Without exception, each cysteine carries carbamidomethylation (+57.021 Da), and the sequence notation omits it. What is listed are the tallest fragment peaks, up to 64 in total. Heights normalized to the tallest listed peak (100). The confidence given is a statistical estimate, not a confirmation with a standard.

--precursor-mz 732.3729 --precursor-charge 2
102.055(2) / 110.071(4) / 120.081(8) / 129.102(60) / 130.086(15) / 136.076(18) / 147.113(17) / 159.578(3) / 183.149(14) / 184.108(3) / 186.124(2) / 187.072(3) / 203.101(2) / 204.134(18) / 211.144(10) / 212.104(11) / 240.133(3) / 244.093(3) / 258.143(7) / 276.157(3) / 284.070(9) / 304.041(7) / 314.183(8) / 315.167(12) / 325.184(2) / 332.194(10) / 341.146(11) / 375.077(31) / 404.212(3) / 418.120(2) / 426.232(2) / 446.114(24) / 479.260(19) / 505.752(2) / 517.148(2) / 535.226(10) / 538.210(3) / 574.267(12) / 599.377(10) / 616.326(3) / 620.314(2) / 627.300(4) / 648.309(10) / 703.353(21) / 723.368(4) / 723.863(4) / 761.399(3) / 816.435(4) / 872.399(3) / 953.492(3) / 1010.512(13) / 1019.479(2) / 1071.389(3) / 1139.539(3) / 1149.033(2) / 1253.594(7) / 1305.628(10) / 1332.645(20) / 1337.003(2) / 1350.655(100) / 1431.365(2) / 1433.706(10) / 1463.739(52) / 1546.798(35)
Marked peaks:
* 1350.655 = y12+
* 129.102 = y1-H2O+
* 1463.739 = parent+
* 703.353 = y6+
* 1332.645 = y12-H2O+
* 479.260 = y4+
* 204.134 = y2+
* 147.113 = y1+
* 130.086 = y1-NH3+
* 183.149 = a2+
* 1010.512 = y9+
* 315.167 = y3-NH3+
* 212.104 = int. PN
* 341.146 = int. PNE
* 211.144 = b2+
* 535.226 = int. PNEGH
* 332.194 = y3+
* 648.309 = b6+
* 314.183 = y3-H2O+
* 120.081 = imm. F
* 1253.594 = y11+
* 816.435 = y7+
* 627.300 = y11++
* 723.863 = parent-NH3++
* 723.368 = parent-H2O++
* 110.071 = imm. H
* 761.399 = b7+
* 616.326 = y5+
* 953.492 = y8+
* 187.072 = int. EG
* 1139.539 = y10+
* 184.108 = int. PN-CO
* 244.093 = int. NE
* 325.184 = b3+
* 102.055 = imm. E
* 620.314 = a6+
* 186.124 = y2-H2O+
* 505.752 = y9++
Possible sequences: {"IPNEGHISHFQGK": "99%"}
Elemental formula: C65H98N20O19
Calculated monoisotopic mass: 1462.7317 Da
Bonds covered: 12 of 12
Observed mass: 1462.731 Da

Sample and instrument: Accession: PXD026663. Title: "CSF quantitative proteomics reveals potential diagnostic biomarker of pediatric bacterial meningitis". The sample derives from Homo sapiens. Recorded for this sample: material: cerebrospinal fluid. Proteins were digested with trypsin. The instrument in this experiment was Q Exactive. Processing: isotope clusters collapsed and converted to charge 1; other peaks left as measured.